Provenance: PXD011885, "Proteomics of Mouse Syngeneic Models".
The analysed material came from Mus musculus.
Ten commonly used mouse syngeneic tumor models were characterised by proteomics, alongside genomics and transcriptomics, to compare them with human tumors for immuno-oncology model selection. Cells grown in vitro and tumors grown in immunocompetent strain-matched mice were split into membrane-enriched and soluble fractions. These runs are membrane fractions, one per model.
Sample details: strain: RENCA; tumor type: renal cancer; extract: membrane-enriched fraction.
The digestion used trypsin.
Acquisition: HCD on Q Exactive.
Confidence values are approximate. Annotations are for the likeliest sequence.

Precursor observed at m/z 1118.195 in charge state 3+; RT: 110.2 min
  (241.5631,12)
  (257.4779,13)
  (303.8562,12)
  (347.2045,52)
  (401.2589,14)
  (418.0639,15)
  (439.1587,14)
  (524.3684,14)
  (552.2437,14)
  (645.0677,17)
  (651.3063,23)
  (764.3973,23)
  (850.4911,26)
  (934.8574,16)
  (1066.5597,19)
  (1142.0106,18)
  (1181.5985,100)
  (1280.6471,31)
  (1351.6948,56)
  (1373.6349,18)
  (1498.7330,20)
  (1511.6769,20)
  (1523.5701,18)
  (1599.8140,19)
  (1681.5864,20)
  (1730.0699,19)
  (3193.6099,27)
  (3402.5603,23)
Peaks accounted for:
y3	347.20
b4	439.16
b5	552.24
b6	651.31
b7	764.40
y8	850.49
y10	1066.56
y11	1181.60
y12	1280.65
y13	1351.69
y14	1498.73
b15	1511.68
y15	1599.81
Top hit: DEGHIVLSGDSNTADQNTFAVDTDSGFLVATR
Probability: 90%
Could also be: none
Mods: none
Elemental formula: C141H218N40O55
Intensity explained: 62%
Backbone bonds with an ion: 13 of 31
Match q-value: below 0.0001
Taxon: Mus musculus
Observed mass: 3351.563 Da